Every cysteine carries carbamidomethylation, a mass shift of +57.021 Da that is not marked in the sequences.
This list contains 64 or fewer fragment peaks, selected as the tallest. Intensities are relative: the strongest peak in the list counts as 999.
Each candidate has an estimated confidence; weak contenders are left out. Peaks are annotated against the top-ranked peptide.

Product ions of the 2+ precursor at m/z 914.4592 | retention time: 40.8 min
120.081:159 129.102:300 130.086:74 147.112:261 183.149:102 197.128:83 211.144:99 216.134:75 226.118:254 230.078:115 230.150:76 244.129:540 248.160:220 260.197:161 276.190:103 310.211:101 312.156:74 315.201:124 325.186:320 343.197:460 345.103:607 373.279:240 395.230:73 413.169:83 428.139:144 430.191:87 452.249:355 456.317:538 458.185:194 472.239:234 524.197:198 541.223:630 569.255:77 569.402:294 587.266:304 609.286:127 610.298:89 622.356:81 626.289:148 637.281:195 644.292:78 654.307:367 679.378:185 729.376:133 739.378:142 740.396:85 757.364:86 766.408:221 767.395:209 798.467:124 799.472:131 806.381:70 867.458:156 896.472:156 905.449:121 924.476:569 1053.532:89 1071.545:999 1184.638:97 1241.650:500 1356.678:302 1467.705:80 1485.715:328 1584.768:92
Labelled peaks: y1 at 147.11; y2 at 248.16; y3 at 395.23; y4 at 452.25; y6 at 622.36; y7 at 679.38; y8 at 766.41; y9 at 867.46; y10 at 924.48; y11 at 1071.55; y12 at 1184.64; y13 at 1241.65; y14 at 1356.68; y15 at 1485.72; b2 at 244.13; b3 at 343.20; b4 at 472.24; b5 at 587.27; b6 at 644.29; b7 at 757.36; y1-H2O at 129.10; y1-NH3 at 130.09; y2-H2O at 230.15; y11-H2O at 1053.53; y15-H2O at 1467.71; b2-H2O at 226.12; b3-H2O at 325.19; b5-H2O at 569.26; a2 at 216.13; a3 at 315.20; a7 at 729.38; p-H2O++ at 905.45; Imm-F at 120.08
Possible sequences:
  SK(fo)VEDGIFGTSGGIGFTK: 0.45
  (fo)-SKVEDGIFGTSGGIGFTK: 0.35
  S(fo)KVEDGIFGTSGGIGFTK: 0.05
Same sequence; the site is what is uncertain.
Measured neutral mass: 1826.904 Da

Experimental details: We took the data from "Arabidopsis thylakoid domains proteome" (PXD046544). Sample organism: Arabidopsis thaliana. The sample: strain: Col-0; genotype: wild type; material: thylakoid grana fraction. Digestion was done with trypsin. Run on Q Exactive, fragmented with HCD.